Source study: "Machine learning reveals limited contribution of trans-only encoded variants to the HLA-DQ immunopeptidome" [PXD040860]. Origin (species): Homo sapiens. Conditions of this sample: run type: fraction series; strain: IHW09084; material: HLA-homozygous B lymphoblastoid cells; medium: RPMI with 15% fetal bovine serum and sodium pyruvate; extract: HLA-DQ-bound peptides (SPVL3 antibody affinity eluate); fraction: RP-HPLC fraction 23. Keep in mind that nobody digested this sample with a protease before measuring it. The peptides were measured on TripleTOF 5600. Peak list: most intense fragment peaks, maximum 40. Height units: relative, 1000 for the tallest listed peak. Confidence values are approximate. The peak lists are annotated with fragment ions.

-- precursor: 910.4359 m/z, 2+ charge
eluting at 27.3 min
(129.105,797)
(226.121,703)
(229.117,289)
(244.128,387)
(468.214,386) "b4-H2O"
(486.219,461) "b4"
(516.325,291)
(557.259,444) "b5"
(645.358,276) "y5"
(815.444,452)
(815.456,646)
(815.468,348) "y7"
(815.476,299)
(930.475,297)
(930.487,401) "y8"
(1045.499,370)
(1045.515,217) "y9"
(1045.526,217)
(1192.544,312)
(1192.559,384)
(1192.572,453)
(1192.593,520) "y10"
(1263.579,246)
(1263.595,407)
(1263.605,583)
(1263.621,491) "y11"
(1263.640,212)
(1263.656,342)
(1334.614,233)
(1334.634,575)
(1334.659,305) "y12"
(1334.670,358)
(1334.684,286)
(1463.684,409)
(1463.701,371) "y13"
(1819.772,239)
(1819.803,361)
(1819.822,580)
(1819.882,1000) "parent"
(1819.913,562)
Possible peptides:
1. [Acetyl]-ADKEAAFDDAVEERVI, secure, 99%
Chemical formula: C78H122N20O30
Mass error: -3.5 ppm
Intensity explained: 32%
Backbone bonds with an ion: 8 of 15
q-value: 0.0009
Source protein: Histone-binding protein RBBP4 (RBBP4, Q09028)
Stretches of unproven order: A1-K3, A10-V11, E12-I16